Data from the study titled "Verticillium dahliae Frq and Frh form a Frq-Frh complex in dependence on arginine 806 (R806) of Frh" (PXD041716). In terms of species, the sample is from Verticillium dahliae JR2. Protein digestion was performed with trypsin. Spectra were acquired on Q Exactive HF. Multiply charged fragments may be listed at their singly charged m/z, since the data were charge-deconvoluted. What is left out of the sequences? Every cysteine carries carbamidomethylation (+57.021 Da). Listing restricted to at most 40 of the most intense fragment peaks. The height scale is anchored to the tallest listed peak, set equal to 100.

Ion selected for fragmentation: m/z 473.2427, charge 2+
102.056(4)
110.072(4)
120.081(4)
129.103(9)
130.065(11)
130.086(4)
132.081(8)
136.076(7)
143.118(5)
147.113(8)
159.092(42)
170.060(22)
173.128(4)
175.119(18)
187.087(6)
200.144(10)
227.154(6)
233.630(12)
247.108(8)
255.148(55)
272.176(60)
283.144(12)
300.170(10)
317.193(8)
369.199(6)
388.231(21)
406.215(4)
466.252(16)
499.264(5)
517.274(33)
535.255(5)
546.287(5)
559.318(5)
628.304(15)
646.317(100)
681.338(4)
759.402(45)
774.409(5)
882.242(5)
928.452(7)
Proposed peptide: WLEEAAAR, probability 99%
Mass error: -0.8 ppm
Share of listed intensity explained: 59%
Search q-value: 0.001
From protein: threonine--tRNA ligase (BJF96_g10017, A0A2J8FLJ8)
Residues: 324-331
Precursor neutral mass: 944.471 Da
Peaks accounted for:
102.056 immonium E
159.092 immonium W
175.119 y1
272.176 a2
300.170 b2
317.193 y3
388.231 y4
499.264 y5-H2O
517.274 y5
628.304 y6-H2O
646.317 y6
759.402 y7